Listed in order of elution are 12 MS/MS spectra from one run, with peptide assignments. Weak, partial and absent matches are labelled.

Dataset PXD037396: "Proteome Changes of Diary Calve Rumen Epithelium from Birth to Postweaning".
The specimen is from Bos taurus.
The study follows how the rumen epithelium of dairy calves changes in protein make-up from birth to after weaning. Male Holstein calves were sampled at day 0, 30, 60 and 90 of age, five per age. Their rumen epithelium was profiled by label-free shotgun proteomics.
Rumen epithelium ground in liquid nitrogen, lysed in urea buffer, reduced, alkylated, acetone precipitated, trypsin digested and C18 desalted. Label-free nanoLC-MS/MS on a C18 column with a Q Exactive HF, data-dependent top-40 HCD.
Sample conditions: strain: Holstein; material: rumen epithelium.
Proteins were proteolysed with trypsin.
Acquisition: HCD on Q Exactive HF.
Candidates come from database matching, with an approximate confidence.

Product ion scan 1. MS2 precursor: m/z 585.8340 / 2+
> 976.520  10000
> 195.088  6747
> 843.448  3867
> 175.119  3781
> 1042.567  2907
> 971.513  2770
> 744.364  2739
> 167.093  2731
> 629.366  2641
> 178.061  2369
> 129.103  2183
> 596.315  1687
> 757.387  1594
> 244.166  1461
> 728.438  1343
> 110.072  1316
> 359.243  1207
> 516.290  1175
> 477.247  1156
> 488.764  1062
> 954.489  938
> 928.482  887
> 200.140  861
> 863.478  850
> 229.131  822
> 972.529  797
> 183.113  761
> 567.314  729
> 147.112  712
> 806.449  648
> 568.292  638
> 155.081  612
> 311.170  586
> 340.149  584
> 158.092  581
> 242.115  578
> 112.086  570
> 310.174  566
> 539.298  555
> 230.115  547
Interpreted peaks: 175.12 (y1); 516.29 (y5); 728.44 (y7); 1042.57 (y10); 200.14 (b2); 158.09 (y1-NH3); 229.13 (y2-NH3); 183.11 (b2-NH3); 311.17 (b3-NH3); 112.09 (R-NH3 immonium)
Likeliest peptide: KAQDVLAAQAR [secure, 99%]
Chemical formula: C49H87N17O16 | Mass error: +1.5 ppm | Share of listed intensity explained: 20% | Bond coverage: 5 of 10 | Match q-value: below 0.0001 | From protein: Laminin subunit beta-2 (LAMB2, E1BDK6)

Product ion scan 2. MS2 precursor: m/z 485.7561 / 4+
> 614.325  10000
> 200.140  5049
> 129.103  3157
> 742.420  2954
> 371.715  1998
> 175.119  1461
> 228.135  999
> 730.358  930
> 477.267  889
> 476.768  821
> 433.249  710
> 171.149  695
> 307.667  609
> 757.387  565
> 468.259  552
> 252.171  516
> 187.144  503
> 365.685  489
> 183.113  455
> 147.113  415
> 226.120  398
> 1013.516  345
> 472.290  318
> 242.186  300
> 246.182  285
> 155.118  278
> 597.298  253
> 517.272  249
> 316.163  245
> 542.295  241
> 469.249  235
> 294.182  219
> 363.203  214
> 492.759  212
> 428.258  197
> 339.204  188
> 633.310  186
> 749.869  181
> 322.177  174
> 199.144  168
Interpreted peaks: 147.11 (y1); 246.18 (y2); 633.31 (y5); 730.36 (y6); 365.69 (y6(2+)); 1013.52 (y9); 749.87 (y14(2+)); 199.14 (b2); 129.10 (y1-H2O); 171.15 (a2)
Likeliest peptide: VVDKGGENKPSVPEEEVK [probable, 90%]
Chemical formula: C83H138N22O31 | Mass error: +2.8 ppm | Share of listed intensity explained: 18% | Bond coverage: 7 of 17 | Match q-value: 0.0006 | From protein: Collagen alpha-1(XIV) chain (COL14A1, E1BA17)

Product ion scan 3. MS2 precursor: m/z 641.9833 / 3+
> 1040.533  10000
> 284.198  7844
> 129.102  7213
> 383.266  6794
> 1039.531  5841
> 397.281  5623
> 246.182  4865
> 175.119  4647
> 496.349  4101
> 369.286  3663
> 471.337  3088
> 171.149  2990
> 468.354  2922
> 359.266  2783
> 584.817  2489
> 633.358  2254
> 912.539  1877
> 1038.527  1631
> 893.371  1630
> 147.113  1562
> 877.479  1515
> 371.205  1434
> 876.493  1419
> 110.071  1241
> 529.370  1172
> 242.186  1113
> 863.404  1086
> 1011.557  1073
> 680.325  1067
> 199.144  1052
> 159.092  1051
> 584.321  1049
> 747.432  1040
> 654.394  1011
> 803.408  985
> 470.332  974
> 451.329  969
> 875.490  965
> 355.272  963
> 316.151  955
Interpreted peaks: 147.11 (y1); 680.33 (y5); 863.40 (y13(2+)); 199.14 (b2); 129.10 (y1-H2O); 171.15 (a2); 159.09 (W immonium)
Likeliest peptide: VVTKEEDEWKEFEQK [uncertain, 60%]

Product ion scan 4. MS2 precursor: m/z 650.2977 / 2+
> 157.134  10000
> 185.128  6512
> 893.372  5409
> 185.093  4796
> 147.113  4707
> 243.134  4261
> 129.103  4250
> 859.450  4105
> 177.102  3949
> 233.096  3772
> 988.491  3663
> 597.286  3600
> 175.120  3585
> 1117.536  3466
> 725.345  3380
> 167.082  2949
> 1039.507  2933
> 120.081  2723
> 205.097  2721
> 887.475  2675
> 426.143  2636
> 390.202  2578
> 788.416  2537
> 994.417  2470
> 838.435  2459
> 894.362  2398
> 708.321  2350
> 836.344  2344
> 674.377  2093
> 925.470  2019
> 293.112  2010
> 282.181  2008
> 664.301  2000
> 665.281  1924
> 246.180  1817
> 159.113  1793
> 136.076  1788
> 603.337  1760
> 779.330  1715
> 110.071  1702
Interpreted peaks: 147.11 (y1); 597.29 (y5); 725.35 (y6); 838.44 (y7); 925.47 (y8); 1039.51 (y9); 129.10 (y1-H2O); 708.32 (y6-NH3); 233.10 (a2); 120.08 (F immonium)
Likeliest peptide: EMNSLQSDFTK [secure, 99%]
Chemical formula: C54H86N14O21S | Mass error: -0.3 ppm | Share of listed intensity explained: 26% | Bond coverage: 6 of 10 | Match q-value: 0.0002 | From protein: Laminin subunit alpha-3 (LAMA3, A0AAA9RWY8)

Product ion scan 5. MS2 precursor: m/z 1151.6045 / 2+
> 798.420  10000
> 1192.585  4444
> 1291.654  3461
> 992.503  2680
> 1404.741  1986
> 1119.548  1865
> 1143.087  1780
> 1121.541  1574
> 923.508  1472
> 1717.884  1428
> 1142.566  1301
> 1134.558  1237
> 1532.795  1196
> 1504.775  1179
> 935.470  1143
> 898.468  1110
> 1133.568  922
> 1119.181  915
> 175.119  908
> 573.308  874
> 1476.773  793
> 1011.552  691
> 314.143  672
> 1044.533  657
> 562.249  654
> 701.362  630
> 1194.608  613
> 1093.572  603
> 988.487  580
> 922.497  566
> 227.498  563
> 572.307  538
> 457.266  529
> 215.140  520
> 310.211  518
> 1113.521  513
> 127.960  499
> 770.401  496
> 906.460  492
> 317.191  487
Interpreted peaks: 175.12 (y1); 317.19 (y3); 573.31 (y6); 701.36 (y8); 798.42 (y9); 935.47 (y10); 992.50 (y11); 1121.54 (y12); 1192.59 (y13); 1291.65 (y14); 1404.74 (y15); 1532.80 (y16); 1717.88 (y18); 1044.53 (y21(2+)); 215.14 (b2); 457.27 (b4); 770.40 (b7); 898.47 (b8); 1011.55 (b9); 1504.78 (b14); 310.21 (b3-H2O); 1093.57 (b10-NH3); 1476.77 (a14); 1143.09 (p-NH3(2+)); 314.14 (int(QGQ))
Likeliest peptide: LTLEQGQQLVAEGHPGAGQAAAR [secure, 99%]
Chemical formula: C97H160N32O33 | Mass error: +5.2 ppm | Share of listed intensity explained: 76% | Bond coverage: 15 of 22 | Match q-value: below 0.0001 | From protein: Spectrin beta chain (SPTBN2, A0AAA9TLS4)

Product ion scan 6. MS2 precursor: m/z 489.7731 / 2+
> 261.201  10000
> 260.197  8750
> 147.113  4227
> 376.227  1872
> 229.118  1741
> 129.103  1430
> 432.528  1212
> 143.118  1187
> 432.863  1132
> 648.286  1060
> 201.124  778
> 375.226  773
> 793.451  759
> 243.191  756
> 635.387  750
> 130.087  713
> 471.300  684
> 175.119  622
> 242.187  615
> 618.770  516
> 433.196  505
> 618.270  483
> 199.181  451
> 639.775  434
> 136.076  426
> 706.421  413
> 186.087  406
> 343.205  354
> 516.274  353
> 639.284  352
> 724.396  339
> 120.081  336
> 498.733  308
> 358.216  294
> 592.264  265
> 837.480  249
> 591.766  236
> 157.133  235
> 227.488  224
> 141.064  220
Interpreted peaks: 175.12 (y1); 635.39 (y5); 706.42 (y6); 793.45 (y7); 186.09 (b2); 120.08 (F immonium)
Likeliest peptide: ANSAFLSLR [probable, 90%]
Chemical formula: C43H71N13O13 | Mass error: +2.3 ppm | Share of listed intensity explained: 7% | Bond coverage: 4 of 8 | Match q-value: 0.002 | From protein: Tissue factor (F3, P30931)

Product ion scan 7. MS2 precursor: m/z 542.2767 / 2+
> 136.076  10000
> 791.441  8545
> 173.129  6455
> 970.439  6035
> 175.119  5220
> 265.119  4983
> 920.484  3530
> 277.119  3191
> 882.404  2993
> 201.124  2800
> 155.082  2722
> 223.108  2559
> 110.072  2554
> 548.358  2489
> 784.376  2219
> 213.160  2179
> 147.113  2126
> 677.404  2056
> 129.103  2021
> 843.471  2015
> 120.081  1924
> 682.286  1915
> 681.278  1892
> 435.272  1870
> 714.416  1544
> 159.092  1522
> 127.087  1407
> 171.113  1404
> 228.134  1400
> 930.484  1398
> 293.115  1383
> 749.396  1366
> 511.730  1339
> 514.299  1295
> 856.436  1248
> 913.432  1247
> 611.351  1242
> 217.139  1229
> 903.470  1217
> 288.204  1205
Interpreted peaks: 175.12 (y1); 288.20 (y2); 435.27 (y3); 548.36 (y4); 677.40 (y5); 791.44 (y6); 920.48 (y7); 293.12 (b2); 903.47 (y7-NH3); 265.12 (a2); 120.08 (F immonium); 136.08 (Y immonium)
Likeliest peptide: YENELFLR [secure, 99%]
Chemical formula: C50H74N12O15 | Mass error: -0.7 ppm | Share of listed intensity explained: 42% | Bond coverage: 7 of 7 | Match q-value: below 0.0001 | From protein: Xanthine dehydrogenase/oxidase (XDH, P80457)

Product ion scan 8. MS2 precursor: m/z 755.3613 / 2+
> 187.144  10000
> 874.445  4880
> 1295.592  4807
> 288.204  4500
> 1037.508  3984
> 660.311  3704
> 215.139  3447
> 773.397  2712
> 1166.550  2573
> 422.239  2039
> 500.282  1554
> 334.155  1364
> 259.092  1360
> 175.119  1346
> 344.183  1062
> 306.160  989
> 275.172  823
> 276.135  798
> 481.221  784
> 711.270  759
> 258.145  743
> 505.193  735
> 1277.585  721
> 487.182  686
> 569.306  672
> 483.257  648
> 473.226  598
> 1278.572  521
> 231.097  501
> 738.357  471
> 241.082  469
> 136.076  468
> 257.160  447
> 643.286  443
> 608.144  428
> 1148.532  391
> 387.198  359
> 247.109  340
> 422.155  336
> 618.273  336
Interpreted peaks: 175.12 (y1); 288.20 (y2); 500.28 (y4); 660.31 (y5); 773.40 (y6); 387.20 (y6(2+)); 874.45 (y7); 1037.51 (y8); 1166.55 (y9); 1295.59 (y10); 215.14 (b2); 344.18 (b3); 473.23 (b4); 483.26 (y4-NH3); 643.29 (y5-NH3); 1148.53 (y9-H2O); 1277.59 (y10-H2O); 1278.57 (y10-NH3); 618.27 (b5-H2O); 187.14 (a2); 231.10 (int(EE-CO)); 241.08 (int(EE-H2O)); 259.09 (int(EE)); 422.16 (int(EEY)); 136.08 (Y immonium)
Likeliest peptide: TIEEYTIC(cam)PDLR [probable, 90%]
Chemical formula: C65H104N16O23S | Mass error: -6.7 ppm | Share of listed intensity explained: 81% | Bond coverage: 9 of 11 | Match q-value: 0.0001 | From protein: PGM5 protein (PGM5, A6QNJ7)

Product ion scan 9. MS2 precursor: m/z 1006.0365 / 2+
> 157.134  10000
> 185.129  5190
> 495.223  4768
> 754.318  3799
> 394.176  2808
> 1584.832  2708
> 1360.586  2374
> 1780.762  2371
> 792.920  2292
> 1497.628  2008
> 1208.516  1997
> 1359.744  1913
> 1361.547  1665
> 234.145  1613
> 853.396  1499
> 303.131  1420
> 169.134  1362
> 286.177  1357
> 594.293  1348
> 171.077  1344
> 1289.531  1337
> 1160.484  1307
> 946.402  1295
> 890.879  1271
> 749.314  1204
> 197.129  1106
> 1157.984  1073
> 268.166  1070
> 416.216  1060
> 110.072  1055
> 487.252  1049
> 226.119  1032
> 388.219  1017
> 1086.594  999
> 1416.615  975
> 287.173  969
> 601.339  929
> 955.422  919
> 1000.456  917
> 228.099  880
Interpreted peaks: 601.34 (y6); 1086.59 (y11); 1359.74 (y14); 1584.83 (y16); 792.92 (y16(2+))
Likeliest peptide: MVPVPQTTAGTVLDGVNVGR [uncertain, 60%]

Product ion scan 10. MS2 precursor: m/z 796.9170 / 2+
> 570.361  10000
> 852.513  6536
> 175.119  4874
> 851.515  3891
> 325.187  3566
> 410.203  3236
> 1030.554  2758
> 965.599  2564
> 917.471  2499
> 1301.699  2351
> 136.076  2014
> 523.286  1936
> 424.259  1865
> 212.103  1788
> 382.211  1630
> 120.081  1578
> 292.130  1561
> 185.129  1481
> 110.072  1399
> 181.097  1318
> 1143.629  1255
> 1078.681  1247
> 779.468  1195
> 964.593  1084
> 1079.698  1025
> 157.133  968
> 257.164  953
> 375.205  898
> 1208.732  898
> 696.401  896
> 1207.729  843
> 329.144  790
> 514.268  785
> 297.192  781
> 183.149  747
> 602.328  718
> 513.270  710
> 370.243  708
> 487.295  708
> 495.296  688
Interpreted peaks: 175.12 (y1); 487.30 (y4); 602.33 (y5); 917.47 (y8); 1030.55 (y9); 1143.63 (y10); 1301.70 (y12); 292.13 (b2); 136.08 (Y immonium)
Likeliest peptide: YQGTILSIDDALQR [secure, 99%]
Chemical formula: C69H113N19O24 | Mass error: -0.7 ppm | Share of listed intensity explained: 24% | Bond coverage: 7 of 13 | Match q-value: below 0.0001 | From protein: Desmoglein-1 (DSG1, Q03763)

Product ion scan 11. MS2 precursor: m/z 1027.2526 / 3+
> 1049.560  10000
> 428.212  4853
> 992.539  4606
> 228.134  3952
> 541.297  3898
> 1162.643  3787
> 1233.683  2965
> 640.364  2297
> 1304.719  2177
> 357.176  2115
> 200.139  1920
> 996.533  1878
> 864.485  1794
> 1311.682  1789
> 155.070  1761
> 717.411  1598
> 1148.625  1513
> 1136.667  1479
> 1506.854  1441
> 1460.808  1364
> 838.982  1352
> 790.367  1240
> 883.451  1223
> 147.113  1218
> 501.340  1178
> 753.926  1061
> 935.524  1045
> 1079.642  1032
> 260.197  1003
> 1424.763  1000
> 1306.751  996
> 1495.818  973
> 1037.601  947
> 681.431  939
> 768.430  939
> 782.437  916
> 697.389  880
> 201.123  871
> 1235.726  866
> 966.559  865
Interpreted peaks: 147.11 (y1); 260.20 (y2); 501.34 (y4); 717.41 (y6); 864.49 (y7); 935.52 (y8); 992.54 (y9); 1049.56 (y10); 1162.64 (y11); 1233.68 (y12); 1304.72 (y13); 1460.81 (y15); 228.13 (b2); 357.18 (b3); 428.21 (b4); 541.30 (b5); 640.36 (b6); 768.43 (b7); 883.45 (b8); 996.53 (b9); 697.39 (b13(2+)); 1506.85 (b14); 753.93 (b14(2+)); 838.98 (b16(2+)); 200.14 (a2)
Likeliest peptide: NLEAIVQDIKPTALIGVAAIGGAFSEQIIK [secure, 99%]
Chemical formula: C140H235N35O42 | Mass error: +1.0 ppm | Share of listed intensity explained: 78% | Bond coverage: 23 of 29 | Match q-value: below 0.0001 | From protein: Malic enzyme (ME1, B8Y898)

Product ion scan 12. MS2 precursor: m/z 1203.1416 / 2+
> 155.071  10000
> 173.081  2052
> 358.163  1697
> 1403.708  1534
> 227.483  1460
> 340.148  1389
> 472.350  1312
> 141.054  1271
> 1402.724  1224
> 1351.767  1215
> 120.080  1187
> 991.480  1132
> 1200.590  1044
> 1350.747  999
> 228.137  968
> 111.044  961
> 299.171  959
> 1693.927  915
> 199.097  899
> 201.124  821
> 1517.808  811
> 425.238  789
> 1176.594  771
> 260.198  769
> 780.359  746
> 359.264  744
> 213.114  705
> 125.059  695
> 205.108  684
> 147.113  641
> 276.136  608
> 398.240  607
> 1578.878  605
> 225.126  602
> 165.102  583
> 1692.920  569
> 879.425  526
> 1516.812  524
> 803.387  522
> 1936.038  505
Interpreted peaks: 147.11 (y1); 260.20 (y2); 359.26 (y3); 472.35 (y4); 1692.92 (y15); 358.16 (b3); 225.13 (b2-H2O); 340.15 (b3-H2O); 120.08 (F immonium); 1693.93 (y15 isotope)
Likeliest peptide: ELDINQDGGINFEEFLVLVIK [probable, 90%]
Chemical formula: C110H173N25O35 | Mass error: +6.7 ppm | Share of listed intensity explained: 21% | Bond coverage: 6 of 20 | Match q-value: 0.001